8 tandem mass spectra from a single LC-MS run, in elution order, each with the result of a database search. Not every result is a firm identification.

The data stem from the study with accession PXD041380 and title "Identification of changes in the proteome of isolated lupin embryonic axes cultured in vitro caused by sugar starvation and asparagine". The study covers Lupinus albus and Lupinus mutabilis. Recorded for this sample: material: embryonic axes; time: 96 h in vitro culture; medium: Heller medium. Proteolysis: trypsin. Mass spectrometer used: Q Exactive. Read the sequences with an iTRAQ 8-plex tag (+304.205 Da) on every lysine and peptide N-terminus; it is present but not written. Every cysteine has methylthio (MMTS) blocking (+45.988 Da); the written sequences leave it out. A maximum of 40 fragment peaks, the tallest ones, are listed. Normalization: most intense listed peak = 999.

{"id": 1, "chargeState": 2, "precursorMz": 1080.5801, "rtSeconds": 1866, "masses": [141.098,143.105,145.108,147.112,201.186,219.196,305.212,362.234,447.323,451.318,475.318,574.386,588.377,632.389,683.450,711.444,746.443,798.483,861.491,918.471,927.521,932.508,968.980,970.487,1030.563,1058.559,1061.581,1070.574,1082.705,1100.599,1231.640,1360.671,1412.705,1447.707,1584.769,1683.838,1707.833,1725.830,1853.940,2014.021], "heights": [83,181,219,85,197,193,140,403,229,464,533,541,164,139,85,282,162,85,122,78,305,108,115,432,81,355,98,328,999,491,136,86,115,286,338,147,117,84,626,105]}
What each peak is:
* 451.32 = y1 +K
* 588.38 = y2 +H
* 746.44 = y4 +GT
* 932.51 = y6 +GE
* 1100.60 = y8 +PA
* 1231.64 = y9 +M
* 1360.67 = y10 +E
* 1447.71 = y11 +S
* 1584.77 = y12 +H
* 1683.84 = y13 +V
* 362.23 = b1 +G
* 475.32 = b2 +I
* 574.39 = b3 +V
* 711.44 = b4 +H
* 798.48 = b5 +S
* 927.52 = b6 +E
* 1058.56 = b7 +M
* 1412.71 = b11
* 1707.83 = b14 +GTH
* 447.32 = a2
* 683.45 = a4
* 1030.56 = a7
* 1070.57 = precursor-H2O++
* 305.21 = cleaved tag
ID: GIVHSEMPAGEGTHK picked at isotope +2
How sure: 99%
Molecular formula: C79[13C]14H152N26[15N]2O28S
Monoisotopic mass: 2157.1462 Da

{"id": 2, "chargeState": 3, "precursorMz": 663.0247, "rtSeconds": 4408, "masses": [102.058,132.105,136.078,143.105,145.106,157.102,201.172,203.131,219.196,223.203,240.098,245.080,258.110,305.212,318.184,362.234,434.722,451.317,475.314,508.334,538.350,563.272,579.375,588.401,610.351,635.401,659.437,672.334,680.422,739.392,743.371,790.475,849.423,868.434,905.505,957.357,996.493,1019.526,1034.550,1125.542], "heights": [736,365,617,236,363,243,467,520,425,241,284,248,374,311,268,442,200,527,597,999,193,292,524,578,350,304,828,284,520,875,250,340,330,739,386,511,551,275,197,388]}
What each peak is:
* 451.32 = y1 +K
* 508.33 = y2 +G
* 579.38 = y3 +A
* 680.42 = y4 +T
* 362.23 = b1 +G
* 475.31 = b2 +I
* 588.40 = b3 +L
* 659.44 = b4 +A
* 790.48 = b5 +M
* 905.51 = b6 +D
* 1034.55 = b7 +E
* 305.21 = cleaved tag
ID: GILAMDESN(+0.98)ATAGK
How sure: 85%
Alternatives: GILAMDESNATAGK picked at isotope +1 (5%)
Molecular formula: C70[13C]14H143N21[15N]2O29S
Monoisotopic mass: 1986.0553 Da
Precursor mass error: -1.5 ppm

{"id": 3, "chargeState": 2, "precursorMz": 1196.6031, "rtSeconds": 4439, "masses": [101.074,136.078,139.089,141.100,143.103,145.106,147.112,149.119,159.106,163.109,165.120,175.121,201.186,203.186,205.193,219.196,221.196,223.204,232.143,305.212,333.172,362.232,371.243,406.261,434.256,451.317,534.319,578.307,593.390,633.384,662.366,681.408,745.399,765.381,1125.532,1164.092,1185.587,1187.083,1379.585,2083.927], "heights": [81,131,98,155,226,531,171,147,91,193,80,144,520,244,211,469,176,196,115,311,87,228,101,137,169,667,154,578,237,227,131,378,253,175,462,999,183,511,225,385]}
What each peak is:
* 175.12 = y1 +R
* 371.24 = y3 +PV
* 745.40 = y7
* 406.26 = b1 +T
* 534.32 = b2 +Q
* 633.38 = b3 +V
* 681.41 = y7-CH4SO
* 1187.08 = precursor-NH3++
* 136.08 = imm Y
* 305.21 = cleaved tag
ID: TQVTVEYYNENGAM(+15.99)VPVR picked at isotope +2
How sure: 50%
Alternatives: TQVTVEYYNEN(+0.98)GAM(+15.99)VPVR picked at isotope +1 (20%)

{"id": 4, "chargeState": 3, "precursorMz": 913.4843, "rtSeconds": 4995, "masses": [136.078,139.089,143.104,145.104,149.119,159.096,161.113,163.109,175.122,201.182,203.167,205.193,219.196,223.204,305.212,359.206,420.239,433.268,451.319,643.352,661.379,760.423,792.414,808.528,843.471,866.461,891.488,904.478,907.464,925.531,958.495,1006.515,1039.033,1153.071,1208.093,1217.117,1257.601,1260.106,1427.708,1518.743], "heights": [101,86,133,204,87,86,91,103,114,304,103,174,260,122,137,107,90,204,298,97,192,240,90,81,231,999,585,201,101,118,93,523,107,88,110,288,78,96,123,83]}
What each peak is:
* 175.12 = y1 +R
* 359.21 = y3 +PS
* 643.35 = y6 +GNL
* 843.47 = y8 +SI
* 958.50 = y9 +D
* 760.42 = y11++ +EK
* 866.46 = y13++ +PD
* 1039.03 = y16++ +MVD
* 1153.07 = y18++ +LN(+0.98)
* 433.27 = b1 +Q
* 661.38 = b3 +LN(+0.98)
* 792.41 = b4 +M
* 891.49 = b5 +V
* 1006.52 = b6 +D
* 907.46 = precursor-NH3+++
* 305.21 = cleaved tag
ID: QLN(+0.98)MVDPDEKDSIGNLPSR picked at isotope +1
How sure: 90%
Molecular formula: C102[13C]14H193N31[15N]2O40S
Monoisotopic mass: 2736.4214 Da

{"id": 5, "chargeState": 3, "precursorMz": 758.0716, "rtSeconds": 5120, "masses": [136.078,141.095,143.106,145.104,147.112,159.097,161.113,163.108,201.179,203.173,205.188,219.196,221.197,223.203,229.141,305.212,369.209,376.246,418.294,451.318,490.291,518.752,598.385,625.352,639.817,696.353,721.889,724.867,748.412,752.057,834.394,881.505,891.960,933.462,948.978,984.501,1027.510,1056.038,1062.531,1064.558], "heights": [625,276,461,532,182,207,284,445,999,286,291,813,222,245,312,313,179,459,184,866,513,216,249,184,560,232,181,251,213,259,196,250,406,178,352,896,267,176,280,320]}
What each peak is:
* 451.32 = y1 +K
* 598.39 = y2 +F
* 881.51 = y5 +GPE
* 891.96 = y13++
* 948.98 = y14++ +N
* 376.25 = b1 +A
* 490.29 = b2 +N
* 834.39 = b5-H2O
* 305.21 = cleaved tag
ID: ANPENPSIELGPEFK with a sodium ion in place of a proton (+21.982 Da) (unlocalised)
How sure: 40%

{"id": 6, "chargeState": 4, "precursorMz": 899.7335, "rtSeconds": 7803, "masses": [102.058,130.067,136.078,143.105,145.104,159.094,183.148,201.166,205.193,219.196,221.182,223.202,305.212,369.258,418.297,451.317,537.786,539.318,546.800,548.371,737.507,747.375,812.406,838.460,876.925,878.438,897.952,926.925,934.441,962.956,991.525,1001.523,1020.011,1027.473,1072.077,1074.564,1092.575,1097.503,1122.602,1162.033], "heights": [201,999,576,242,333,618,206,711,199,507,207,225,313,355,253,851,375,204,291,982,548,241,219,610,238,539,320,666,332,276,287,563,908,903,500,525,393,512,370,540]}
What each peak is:
* 451.32 = y1 +K
* 1072.08 = y14++
* 1122.60 = y15++ +T
* 418.30 = b1 +I
* 878.44 = b5
* 991.53 = b6 +I
* 1092.58 = b7 +T
* 1074.56 = b7-H2O
* 136.08 = imm Y
* 305.21 = cleaved tag
ID: ISEDEITFLTGGDDPYNDN(+0.98)VVLKK
How sure: 40%
Alternatives: ISEDEITFLTGGDDPYN(+0.98)DNVVLKK (40%)

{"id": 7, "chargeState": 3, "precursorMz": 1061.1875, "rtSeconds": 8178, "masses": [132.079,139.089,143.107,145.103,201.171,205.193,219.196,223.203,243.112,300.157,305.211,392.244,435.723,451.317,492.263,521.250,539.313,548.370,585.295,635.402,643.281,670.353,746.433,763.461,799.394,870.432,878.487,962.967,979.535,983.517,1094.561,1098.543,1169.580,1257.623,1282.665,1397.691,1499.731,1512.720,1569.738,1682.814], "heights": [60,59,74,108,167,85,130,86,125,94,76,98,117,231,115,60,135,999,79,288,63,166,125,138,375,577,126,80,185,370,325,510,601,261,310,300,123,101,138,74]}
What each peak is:
* 451.32 = y1 +K
* 548.37 = y2 +P
* 635.40 = y3 +S
* 763.46 = y4 +Q
* 878.49 = y5 +D
* 979.54 = y6 +T
* 1094.56 = y7 +D
* 1257.62 = y8 +Y
* 1499.73 = y10 +NQ
* 392.24 = b1 +S
* 539.31 = b2 +F
* 670.35 = b3 +M
* 799.39 = b4 +E
* 870.43 = b5 +A
* 983.52 = b6 +I
* 1098.54 = b7 +D
* 1169.58 = b8 +A
* 1282.67 = b9 +I
* 1397.69 = b10 +D
* 1512.72 = b11 +N(+0.98)
* 1569.74 = b12 +G
* 1682.81 = b13 +I
* 746.43 = y4-NH3
* 300.16 = int(AID)
* 305.21 = cleaved tag
ID: SFMEAIDAIDN(+0.98)GINQYDTDQSPK
How sure: 98%
Molecular formula: C123[13C]14H213N33[15N]2O49S
Monoisotopic mass: 3180.5382 Da
Precursor mass error: +0.8 ppm

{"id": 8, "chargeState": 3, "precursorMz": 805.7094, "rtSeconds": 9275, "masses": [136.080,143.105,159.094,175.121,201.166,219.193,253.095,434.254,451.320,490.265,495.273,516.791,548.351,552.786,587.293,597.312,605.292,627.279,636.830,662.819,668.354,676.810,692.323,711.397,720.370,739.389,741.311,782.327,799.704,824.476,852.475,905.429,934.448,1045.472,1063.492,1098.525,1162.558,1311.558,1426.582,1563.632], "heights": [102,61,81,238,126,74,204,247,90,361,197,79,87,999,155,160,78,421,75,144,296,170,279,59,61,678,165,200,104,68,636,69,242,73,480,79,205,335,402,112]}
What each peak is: no assignments
ID: none found